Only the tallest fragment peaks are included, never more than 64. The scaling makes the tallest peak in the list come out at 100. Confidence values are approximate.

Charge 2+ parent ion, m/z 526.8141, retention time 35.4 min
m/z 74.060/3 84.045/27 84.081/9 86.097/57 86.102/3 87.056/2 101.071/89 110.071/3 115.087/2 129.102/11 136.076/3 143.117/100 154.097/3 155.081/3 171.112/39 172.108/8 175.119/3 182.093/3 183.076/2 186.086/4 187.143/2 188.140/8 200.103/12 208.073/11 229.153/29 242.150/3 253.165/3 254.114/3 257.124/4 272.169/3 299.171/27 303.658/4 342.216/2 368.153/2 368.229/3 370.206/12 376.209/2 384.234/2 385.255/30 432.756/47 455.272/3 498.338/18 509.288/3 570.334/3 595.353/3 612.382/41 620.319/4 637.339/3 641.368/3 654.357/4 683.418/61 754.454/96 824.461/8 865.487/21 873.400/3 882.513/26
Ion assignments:
mz,ion
229.153,y2 +PL
385.255,y3 +R
498.338,y4 +I
612.382,y5 +N
683.418,y6 +A
342.216,y6 2+
754.454,y7 +A
882.513,y8 +Q
171.112,b2 +GL
299.171,b3 +Q
370.206,b4 +A
368.229,y3-NH3
595.353,y5-NH3
865.487,y8-NH3
143.117,a2
172.108,int QA-CO
186.086,int AN
200.103,int QA
242.150,int LQ
257.124,int AAN
384.234,int NIR
455.272,int ANIR
84.045,Q-NH3 immonium
86.097,L/I immonium
87.056,N immonium
101.071,Q immonium
Leading candidate: GLQAANIRPL
Est. probability: 99%
PTMs: none
Formula: C46H81N15O13
Monoisotopic mass: 1051.6138 Da
Matched intensity: 82%
Order not fixed by the main ion series: G1-L2, P9-L10

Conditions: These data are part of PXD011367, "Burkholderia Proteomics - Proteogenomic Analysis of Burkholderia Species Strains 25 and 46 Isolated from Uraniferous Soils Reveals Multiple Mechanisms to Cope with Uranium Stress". Organism: Burkholderia sp. H5.7(2011). The sample: strain: SRS-46; genome: SAMN08567954; material: cells; treatment: untreated (no uranium); dose: 0 µM uranium; time: 1 day; medium: 4 M medium with 0.04% yeast extract. Protease for the digest: trypsin. Data acquired on Q Exactive.